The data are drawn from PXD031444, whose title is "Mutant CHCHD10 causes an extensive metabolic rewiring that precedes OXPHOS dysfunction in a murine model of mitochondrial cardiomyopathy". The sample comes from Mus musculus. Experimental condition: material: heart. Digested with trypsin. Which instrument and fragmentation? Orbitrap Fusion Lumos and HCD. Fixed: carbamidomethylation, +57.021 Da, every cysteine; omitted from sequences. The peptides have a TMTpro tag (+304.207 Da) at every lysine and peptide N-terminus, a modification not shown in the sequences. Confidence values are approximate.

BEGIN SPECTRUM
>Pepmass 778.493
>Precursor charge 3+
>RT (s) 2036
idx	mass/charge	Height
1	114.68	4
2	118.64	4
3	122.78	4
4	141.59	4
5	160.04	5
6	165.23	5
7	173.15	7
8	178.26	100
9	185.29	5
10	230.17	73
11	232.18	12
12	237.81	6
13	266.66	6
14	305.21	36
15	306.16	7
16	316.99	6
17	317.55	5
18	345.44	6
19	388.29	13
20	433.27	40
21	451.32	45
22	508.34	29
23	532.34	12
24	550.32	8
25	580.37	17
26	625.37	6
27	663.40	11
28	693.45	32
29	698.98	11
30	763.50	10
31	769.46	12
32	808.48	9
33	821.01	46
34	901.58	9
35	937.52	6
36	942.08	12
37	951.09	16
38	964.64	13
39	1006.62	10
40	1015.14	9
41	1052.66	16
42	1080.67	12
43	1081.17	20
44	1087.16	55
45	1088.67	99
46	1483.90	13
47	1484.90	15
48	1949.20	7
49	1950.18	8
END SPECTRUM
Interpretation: QVKKEDIEK
Estimated probability: 99%
Other contenders: nothing close
Formula: C80[13C]28H185N17[15N]8O29
Explained intensity: 34%
Source protein: Troponin I, cardiac muscle (Tnni3, P48787)
Location: 176-184
Protein's organism: Mus musculus
Precursor neutral mass: 2332.457 Da
Residues whose order the peaks leave open: none
Peak identities: y1 at 451.32; y2 at 580.37; y3 at 693.45; y4 at 808.48; y5 at 937.52; y7++ at 901.58; y8++ at 951.09; b1 at 433.27; b2 at 532.34; b3 at 964.64; b4++ at 698.98; b5++ at 763.50; b6++ at 821.01; b8++ at 942.08; tag ion at 305.21